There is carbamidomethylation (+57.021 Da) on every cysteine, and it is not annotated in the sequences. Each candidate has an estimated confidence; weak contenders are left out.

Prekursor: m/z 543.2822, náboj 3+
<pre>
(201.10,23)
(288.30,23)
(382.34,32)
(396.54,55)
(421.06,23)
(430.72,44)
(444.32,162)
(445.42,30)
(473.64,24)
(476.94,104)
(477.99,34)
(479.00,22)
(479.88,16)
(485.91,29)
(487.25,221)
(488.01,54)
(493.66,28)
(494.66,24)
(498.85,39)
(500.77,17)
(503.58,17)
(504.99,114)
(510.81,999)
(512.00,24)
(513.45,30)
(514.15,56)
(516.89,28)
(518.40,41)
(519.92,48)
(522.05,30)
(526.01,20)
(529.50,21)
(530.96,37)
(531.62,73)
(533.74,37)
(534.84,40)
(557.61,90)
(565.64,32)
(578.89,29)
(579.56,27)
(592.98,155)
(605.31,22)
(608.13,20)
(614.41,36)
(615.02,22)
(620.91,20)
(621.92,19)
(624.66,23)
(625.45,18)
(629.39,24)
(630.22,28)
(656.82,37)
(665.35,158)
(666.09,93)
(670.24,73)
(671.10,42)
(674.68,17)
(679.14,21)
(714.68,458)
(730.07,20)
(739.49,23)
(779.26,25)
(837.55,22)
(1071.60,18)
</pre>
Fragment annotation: 288.30 y2, 444.32 y4, 557.61 y5, 837.55 y7, 614.41 y10^2+, 714.68 y12^2+, 476.94 y12^3+, 201.10 b2, 396.54 b7^2+, 592.98 b10^2+, 739.49 y7-H3PO4, 565.64 y10-H3PO4^2+, 630.22 y11-H3PO4^2+, 665.35 y12-H3PO4^2+, 430.72 b8-H3PO4^2+, 510.81 precursor-H3PO4^3+, 445.42 y4 iso1
Potential peptides:
* AEAERPHS(ph)LIGVIR | secure
Modifications: phosphorylation on S8; Formula: C67H115N22O23P; Share of listed intensity explained: 58%; Bond coverage: 6 of 13; Residues whose order the peaks leave open: A1-E2, A3-E4, R5-H7, S8-L9, G11-V12, I13-R14

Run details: Sample source (organism): Mus musculus. The study asks whether chitinase-like protein 3 (CHIL3), secreted by endothelial colony-forming cells, acts as a niche factor for neural stem cells. Mouse secondary neurospheres were cultured with recombinant CHIL3 or with control medium plus FGF-2 and EGF for 3 or 7 days, and their phosphoproteomes were compared by label-free nanoLC-MS/MS. Proteins extracted from secondary neurospheres, digested, phosphopeptides enriched by HAMMOC (hydroxy acid-modified metal oxide chromatography), label-free nanoLC-MS/MS on LTQ Orbitrap, Mascot search, phosphopeptide peak areas clustered. Sample details: material: secondary neurospheres (neural stem cells). enzyme=trypsin. The data come from LTQ Orbitrap. The fragment scans are low resolution (about ±0.5 m/z).